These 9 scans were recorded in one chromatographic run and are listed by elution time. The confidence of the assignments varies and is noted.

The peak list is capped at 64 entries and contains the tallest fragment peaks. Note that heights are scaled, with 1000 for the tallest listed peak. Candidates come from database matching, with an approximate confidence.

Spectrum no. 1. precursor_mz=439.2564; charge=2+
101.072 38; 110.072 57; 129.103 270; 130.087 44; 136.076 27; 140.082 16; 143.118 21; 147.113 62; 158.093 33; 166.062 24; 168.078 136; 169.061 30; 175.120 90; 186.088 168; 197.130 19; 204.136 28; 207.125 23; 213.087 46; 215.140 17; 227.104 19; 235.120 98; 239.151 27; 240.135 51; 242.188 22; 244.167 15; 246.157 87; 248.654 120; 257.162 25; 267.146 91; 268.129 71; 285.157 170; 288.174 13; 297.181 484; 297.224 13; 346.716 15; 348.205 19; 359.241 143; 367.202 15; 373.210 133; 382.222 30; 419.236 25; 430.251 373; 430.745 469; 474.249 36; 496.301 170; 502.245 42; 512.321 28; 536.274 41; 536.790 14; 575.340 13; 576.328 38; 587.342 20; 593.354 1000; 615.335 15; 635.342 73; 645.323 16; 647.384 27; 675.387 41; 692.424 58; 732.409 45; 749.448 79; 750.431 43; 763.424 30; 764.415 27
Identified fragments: y5 (593.35) | y5(2+) (297.18) | prec-NH3(2+) (430.75) | prec-H2O(2+) (430.25) | y4 (496.30) | b3 (285.16) | b2 (186.09) | y3 (359.24) | b2-H2O (168.08) | y4(2+) (248.65) | int. PH (235.12) | b3-H2O (267.15) | y1 (175.12) | y2 (246.16) | y7 (749.45) | b3-NH3 (268.13) | y6 (692.42) | immonium H (110.07) | b5-NH3 (502.25) | y5-NH3 (576.33) | a1 (101.07) | a2 (158.09) | b2-NH3 (169.06) | a3 (257.16) | int. PH-CO (207.13) | int. PHI (348.21) | int. VP (197.13) | y6(2+) (346.72)
Proposed sequence: QGVPHIAR
Est. probability: 0.99
Chemical formula: C38H64N14O10; Matched intensity: 75%; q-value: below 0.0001

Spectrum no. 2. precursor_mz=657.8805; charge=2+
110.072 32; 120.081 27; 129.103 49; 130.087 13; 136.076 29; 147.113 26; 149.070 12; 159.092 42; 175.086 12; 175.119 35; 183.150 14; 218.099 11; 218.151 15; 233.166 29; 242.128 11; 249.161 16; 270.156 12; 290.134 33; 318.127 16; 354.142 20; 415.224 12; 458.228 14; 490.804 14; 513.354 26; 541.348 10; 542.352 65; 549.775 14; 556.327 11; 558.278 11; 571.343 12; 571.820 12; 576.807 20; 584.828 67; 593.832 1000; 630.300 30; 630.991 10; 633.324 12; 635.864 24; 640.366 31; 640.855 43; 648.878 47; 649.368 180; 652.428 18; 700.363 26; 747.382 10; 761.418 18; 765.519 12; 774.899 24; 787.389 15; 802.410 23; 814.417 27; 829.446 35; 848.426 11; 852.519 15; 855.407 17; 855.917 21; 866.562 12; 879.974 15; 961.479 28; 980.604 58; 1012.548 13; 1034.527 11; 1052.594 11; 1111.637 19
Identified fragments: prec-NH3(2+) (649.37) | b9(2+) (584.83) | y8-NH3 (980.60) | y1-H2O (129.10) | prec-H2O(2+) (648.88) | immonium W (159.09) | a2 (290.13) | y1 (147.11) | y4 (513.35) | b6 (802.41) | y9-NH3 (1111.64) | y5-NH3 (652.43) | b2 (318.13) | y8-NH3(2+) (490.80) | b8 (1012.55) | y1-NH3 (130.09) | y7-NH3 (866.56) | y6-NH3 (765.52) | y9-NH3(2+) (556.33)
Proposed sequence: WMNTIRPLRK
Est. probability: 0.90
Chemical formula: C59H99N19O13S; Matched intensity: 27%; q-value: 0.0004

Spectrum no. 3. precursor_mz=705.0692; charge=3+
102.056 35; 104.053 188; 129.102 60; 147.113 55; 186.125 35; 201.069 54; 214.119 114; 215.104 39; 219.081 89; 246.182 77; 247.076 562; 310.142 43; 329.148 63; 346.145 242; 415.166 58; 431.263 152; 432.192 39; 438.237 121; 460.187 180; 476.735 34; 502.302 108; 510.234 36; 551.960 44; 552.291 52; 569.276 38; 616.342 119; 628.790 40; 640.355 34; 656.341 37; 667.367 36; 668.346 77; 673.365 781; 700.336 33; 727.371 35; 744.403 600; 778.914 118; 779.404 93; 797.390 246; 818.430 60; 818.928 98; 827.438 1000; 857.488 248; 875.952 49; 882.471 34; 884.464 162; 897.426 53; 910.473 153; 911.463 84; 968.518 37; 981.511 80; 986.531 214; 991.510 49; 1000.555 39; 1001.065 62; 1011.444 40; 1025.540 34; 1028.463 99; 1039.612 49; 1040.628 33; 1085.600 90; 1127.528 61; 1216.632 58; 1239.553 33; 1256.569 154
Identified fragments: y17(2+)+i (1001.07) | y9 (1039.61) | y17(2+) (1000.56) | y17(3+) (667.37) | immonium E (102.06)
Proposed sequence: LGAFEYHKKPVDIDILVR
Est. probability: 0.60
Probably co-isolated: MDVNPPDKMVELAGNAGQVK, charge 3, m/z 705.02; its peaks: y1 (147.11) | y2 (246.18) | b2 (247.08) | b3 (346.15) | y4 (431.26) | b4 (460.19) | y5 (502.30) | y6 (616.34) | y7 (673.37) | y8 (744.40) | y9 (857.49) | y10 (986.53) | y11 (1085.60) | b10 (1127.53) | y12 (1216.63) | b11 (1256.57)

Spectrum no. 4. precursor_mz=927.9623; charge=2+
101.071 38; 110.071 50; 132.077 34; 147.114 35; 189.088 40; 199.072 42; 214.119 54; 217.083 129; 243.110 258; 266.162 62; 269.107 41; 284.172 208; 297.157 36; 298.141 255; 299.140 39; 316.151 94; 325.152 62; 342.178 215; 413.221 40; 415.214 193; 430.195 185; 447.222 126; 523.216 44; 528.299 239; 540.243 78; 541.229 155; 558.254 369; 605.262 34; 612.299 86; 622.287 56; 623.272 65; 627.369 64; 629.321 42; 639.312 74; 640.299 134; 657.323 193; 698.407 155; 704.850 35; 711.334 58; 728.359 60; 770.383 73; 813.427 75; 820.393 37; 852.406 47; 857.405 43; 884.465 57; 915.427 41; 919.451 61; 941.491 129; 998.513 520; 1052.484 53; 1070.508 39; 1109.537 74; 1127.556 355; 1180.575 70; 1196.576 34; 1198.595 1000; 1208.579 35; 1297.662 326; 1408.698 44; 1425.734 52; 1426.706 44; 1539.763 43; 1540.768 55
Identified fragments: y12 (1198.60) | y10 (998.51) | b5 (558.25) | y11 (1127.56) | y13 (1297.66) | int. NQ (243.11) | b3-H2O (298.14) | y4 (528.30) | int. VNQ (342.18) | y2 (284.17) | y3 (415.21) | b6 (657.32) | b4 (430.20) | b5-NH3 (541.23) | y6 (698.41) | b6-NH3 (640.30) | b2 (217.08) | y9 (941.49) | b3 (316.15) | b5-H2O (540.24) | y7 (813.43) | b6-H2O (639.31) | y11-H2O (1109.54) | y15(2+) (770.38) | y12-H2O (1180.58) | y5 (627.37) | y2-H2O (266.16) | prec-NH3(2+) (919.45) | b7 (728.36) | b7-NH3 (711.33) | y8 (884.47) | y15+i (1540.77) | int. VN (214.12) | immonium H (110.07) | y14-NH3 (1408.70) | b8 (857.41) | y15 (1539.76) | b2-H2O (199.07) | int. MH (269.11) | a2 (189.09) | immonium Q (101.07) | y1 (147.11) | y14-NH3(2+) (704.85)
Proposed sequence: DTVNQVAEGGADAVLMHK
Est. probability: 0.99
Chemical formula: C77H127N23O28S; Matched intensity: 86%; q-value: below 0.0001

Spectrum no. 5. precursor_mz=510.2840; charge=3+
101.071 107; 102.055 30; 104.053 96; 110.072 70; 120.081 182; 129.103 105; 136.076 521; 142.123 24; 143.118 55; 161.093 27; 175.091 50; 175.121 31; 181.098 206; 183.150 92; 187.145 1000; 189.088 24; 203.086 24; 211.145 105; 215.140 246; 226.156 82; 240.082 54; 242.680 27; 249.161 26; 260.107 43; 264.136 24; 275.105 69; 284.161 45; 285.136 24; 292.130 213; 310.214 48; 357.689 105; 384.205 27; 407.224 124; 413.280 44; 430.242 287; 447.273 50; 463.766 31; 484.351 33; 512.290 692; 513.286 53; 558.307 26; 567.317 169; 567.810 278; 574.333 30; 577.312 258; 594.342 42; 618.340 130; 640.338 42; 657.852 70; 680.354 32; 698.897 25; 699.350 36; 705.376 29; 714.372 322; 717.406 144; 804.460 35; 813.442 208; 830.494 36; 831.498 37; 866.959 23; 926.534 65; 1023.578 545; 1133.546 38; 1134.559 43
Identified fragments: a2 (187.15) | y9(2+) (512.29) | y9 (1023.58) | immonium Y (136.08) | y6 (714.37) | y4 (430.24) | y10-NH3(2+) (567.81) | y5 (577.31) | b2 (215.14) | int. YQ (292.13) | y7 (813.44) | immonium F (120.08) | y10-H2O(2+) (567.32) | y7(2+) (407.22) | immonium Q (101.07) | int. PI (211.15) | y6(2+) (357.69) | int. PI-CO (183.15) | y11(2+) (657.85) | immonium H (110.07) | y8 (926.53) | int. PIVH (447.27) | int. PIV (310.21) | int. PIVHF (594.34) | y8(2+) (463.77) | y1 (175.12) | int. VHF (384.21) | int. YQ-CO (264.14) | int. HF (285.14)
Proposed sequence: TLYQPIVHFPTGR
Est. probability: 0.99
Chemical formula: C72H109N19O18; Matched intensity: 77%; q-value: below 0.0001

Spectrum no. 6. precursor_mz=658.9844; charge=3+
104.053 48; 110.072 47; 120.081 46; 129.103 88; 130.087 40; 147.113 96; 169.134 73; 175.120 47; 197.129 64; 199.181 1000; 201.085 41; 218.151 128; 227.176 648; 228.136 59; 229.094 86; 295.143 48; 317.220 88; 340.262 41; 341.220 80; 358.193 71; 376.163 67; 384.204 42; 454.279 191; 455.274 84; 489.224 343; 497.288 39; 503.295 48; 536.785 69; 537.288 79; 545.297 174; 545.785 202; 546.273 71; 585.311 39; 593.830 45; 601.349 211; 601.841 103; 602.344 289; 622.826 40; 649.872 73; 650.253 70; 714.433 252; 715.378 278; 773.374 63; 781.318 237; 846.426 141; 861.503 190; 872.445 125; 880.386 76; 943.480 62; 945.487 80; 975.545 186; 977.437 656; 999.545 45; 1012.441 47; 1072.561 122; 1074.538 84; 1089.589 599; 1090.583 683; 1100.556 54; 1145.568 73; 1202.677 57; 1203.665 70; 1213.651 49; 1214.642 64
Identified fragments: y6 (715.38) | y7 (846.43) | y9 (1074.54) | y8 (945.49) | y10 (1145.57) | y6(2+) (358.19) | y4 (503.30) | immonium M (104.05) | b10-H2O (1012.44) | y1 (175.12) | y11(2+) (622.83)
Proposed sequence: QAGMDEVVAEVMPDAKER
Est. probability: 0.90
Chemical formula: C81H135N23O30S2; Matched intensity: 10%; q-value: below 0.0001
Probably co-isolated: IINNFLFHVAK, charge 2, m/z 658.38; its peaks: y1 (147.11) | y2 (218.15) | b2 (227.18) | y3 (317.22) | b3 (341.22) | y4 (454.28) | y5 (601.35) | y6 (714.43) | y7 (861.50) | y8 (975.55) | b8 (999.55) | y9 (1089.59) | y10 (1202.68)

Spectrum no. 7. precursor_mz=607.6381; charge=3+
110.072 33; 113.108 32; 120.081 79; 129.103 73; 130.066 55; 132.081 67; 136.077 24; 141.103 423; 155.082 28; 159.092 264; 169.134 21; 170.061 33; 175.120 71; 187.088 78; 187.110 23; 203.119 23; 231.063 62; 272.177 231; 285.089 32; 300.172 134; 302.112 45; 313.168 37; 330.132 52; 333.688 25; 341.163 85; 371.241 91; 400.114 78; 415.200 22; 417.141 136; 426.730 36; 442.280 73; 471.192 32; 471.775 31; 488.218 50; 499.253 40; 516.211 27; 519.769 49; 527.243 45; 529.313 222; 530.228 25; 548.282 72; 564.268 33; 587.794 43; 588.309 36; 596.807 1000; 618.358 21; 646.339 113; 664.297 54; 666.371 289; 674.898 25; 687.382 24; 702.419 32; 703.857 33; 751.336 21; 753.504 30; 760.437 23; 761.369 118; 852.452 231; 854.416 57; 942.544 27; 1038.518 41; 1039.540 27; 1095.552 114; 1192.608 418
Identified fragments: y10(2+) (596.81) | y10 (1192.61) | y6 (666.37) | immonium W (159.09) | y7 (852.45) | a2 (272.18) | y5 (529.31) | int. WDD (417.14) | b2 (300.17) | y13(2+) (761.37) | y9 (1095.55) | y11(2+) (646.34) | y3 (371.24) | int. PGW (341.16) | y4 (442.28) | y9(2+) (548.28) | y1 (175.12) | int. DD (231.06) | y14(2+) (854.42) | int. DDV (330.13) | y8(2+) (519.77) | int. PGWW (527.24) | y7(2+) (426.73) | y12(2+) (703.86) | immonium H (110.07) | int. PG (155.08) | int. WDDV (516.21) | y6(2+) (333.69) | b4 (530.23) | b3 (415.20) | int. PGWWHS (751.34)
Proposed sequence: IWDDVPGWWHSAPVR
Est. probability: 0.99
Chemical formula: C87H117N23O21; Matched intensity: 71%; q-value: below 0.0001

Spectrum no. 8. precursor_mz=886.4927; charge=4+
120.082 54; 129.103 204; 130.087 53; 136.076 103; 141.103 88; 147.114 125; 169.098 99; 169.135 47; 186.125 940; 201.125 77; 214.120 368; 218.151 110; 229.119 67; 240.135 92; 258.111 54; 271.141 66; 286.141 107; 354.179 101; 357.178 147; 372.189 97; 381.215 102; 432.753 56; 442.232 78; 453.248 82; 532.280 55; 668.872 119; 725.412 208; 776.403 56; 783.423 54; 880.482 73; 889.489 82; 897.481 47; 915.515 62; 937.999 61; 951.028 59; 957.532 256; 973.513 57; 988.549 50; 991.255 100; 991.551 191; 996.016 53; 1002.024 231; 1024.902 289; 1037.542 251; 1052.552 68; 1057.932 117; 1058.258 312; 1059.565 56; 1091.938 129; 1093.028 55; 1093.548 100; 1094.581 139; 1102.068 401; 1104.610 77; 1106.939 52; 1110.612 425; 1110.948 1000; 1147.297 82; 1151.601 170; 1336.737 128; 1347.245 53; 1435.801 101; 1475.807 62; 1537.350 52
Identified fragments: y30(3+)+i (1110.95) | a2 (186.13) | y30(3+) (1110.61) | b2 (214.12) | y27(3+) (1024.90) | y25(3+) (957.53) | y12(2+) (725.41) | y1-H2O (129.10) | y11 (1336.74) | y1 (147.11) | y11(2+) (668.87) | y2 (218.15) | immonium Y (136.08) | y3 (381.22) | b4-H2O (354.18) | y25(2+) (1435.80) | b4 (372.19) | b5-H2O (453.25) | y2-NH3 (201.13) | int. DL (229.12) | b3 (271.14) | y7(2+) (432.75) | immonium F (120.08) | y1-NH3 (130.09)
Proposed sequence: NVGTVTTPVTLRPLVSDLDDLPFIDRDIVYAK
Est. probability: 0.90
Chemical formula: C160H260N40O50; Matched intensity: 55%; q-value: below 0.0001

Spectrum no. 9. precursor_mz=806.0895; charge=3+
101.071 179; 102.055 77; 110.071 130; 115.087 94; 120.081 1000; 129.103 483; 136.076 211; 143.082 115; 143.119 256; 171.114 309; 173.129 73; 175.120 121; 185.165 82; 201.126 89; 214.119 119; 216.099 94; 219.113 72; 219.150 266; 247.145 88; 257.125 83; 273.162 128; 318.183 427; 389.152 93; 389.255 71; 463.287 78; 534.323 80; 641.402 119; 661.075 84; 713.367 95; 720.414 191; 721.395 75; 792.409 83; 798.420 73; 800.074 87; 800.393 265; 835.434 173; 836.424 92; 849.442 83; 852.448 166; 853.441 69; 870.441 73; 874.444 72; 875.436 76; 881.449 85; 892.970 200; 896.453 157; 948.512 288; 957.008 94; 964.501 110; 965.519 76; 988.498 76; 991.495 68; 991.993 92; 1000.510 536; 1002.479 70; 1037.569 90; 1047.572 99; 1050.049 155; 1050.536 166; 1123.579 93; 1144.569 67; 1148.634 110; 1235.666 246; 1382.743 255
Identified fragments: immonium F (120.08) | y18(2+) (1000.51) | y1-H2O (129.10) | b3 (318.18) | b2 (171.11) | y8 (948.51) | int. FV-CO (219.15) | a2 (143.12) | y12 (1382.74) | y11 (1235.67) | y16(2+) (892.97) | y6 (720.41) | immonium Q (101.07) | y7 (835.43) | y19(2+) (1050.05) | y10 (1148.63) | y9 (1047.57) | int. SQ (216.10) | y20(2+) (1123.58) | y18-NH3(2+) (991.99) | int. SL (201.13) | int. FV (247.15) | prec-H2O(3+) (800.07) | y15(2+) (849.44) | y5 (534.32) | y4 (463.29) | int. SL-CO (173.13) | int. AF (219.11) | y18-H2O(2+) (991.50)
Proposed sequence: VAFVSQSDSLFSTVLDWATSKK
Est. probability: 0.99
Chemical formula: C110H170N26O35; Matched intensity: 63%; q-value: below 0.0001

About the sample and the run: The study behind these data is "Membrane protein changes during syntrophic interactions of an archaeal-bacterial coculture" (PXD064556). Species in the dataset: Nitratidesulfovibrio vulgaris str. Hildenborough and Methanococcus maripaludis S2. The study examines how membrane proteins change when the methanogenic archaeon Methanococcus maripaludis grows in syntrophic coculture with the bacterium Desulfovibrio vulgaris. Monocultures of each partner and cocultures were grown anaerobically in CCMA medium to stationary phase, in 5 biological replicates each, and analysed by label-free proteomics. Sample conditions: material: whole cells; medium: CCMA medium, anaerobic, 37 °C; time: stationary phase. Digestion protease: trypsin. The spectra come from Orbitrap Exploris 480, and fragmentation was by HCD.